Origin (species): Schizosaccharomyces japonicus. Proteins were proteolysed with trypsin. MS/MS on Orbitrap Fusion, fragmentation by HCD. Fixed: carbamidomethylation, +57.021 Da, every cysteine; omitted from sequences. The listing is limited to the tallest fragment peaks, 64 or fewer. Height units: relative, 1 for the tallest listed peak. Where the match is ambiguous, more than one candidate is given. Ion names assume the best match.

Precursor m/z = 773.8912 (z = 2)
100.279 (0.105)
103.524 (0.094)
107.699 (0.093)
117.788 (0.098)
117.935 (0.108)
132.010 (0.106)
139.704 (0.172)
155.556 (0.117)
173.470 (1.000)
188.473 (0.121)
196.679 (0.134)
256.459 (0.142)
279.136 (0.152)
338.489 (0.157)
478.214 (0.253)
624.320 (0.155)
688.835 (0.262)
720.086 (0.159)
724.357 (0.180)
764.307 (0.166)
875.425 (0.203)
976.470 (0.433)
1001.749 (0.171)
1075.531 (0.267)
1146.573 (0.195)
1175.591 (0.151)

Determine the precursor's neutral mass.
1545.768 Da, which is the difference m/z − 1.00728 multiplied by 2.

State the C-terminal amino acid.
That is lysine (K).

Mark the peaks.
478.214  y4
875.425  y7 +HFI
976.470  y8 +T
1075.531  y9 +V
1146.573  y10 +A
624.320  y11++ +T
688.835  y12++ +E
724.357  y13++ +A

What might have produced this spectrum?
VAETAVTHFITDDK
Reliability: 0.99

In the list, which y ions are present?
y4, y7, y8, y9, y10, y11, y12 and y13.

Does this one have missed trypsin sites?
None were missed.

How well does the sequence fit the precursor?
The computed m/z is 773.8910; the error is therefore +0.2 ppm.